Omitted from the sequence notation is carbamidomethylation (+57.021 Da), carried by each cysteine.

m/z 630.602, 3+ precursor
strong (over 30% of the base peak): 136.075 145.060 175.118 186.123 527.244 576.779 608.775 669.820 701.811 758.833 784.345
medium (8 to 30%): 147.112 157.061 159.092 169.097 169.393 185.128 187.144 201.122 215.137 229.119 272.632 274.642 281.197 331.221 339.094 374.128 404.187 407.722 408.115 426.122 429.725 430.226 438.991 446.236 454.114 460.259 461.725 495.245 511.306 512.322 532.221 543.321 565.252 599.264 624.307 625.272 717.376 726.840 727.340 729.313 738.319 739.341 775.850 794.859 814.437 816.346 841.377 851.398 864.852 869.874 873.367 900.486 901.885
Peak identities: 608.775 is y9^2; 576.779 is y9-CH4SO^2; 701.811 is y10^2; 175.118 is y1; 758.833 is y11^2; 136.075 is imm Y; 784.345 is y12-CH4SO^2; 145.060 is b2; 527.244 is y8^2; 727.340 is y11-CH4SO^2 13C; 901.885 is y14^2; 726.840 is y11-CH4SO^2; 816.346 is y12^2; 460.259 is y3; 873.367 is y13^2; 495.245 is y8-CH4SO^2; 374.128 is b4; 159.092 is imm W; 331.221 is y2; 461.725 is y7^2; 864.852 is y13-NH3^2; 429.725 is y7-CH4SO^2
Best candidate: SGNDNWYMLSM[+15.9949]DERR, probability 75%; else SGNDNWYM[+15.9949]LSMDERR, probability 25%
These differ only in where the modification sits.
Organism: Bacillus atrophaeus; Neutral mass: 1888.784 Da

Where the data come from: The specimen is from Bacillus atrophaeus ATCC 9372. Proteolysis: trypsin. Recorded on Q Exactive HF.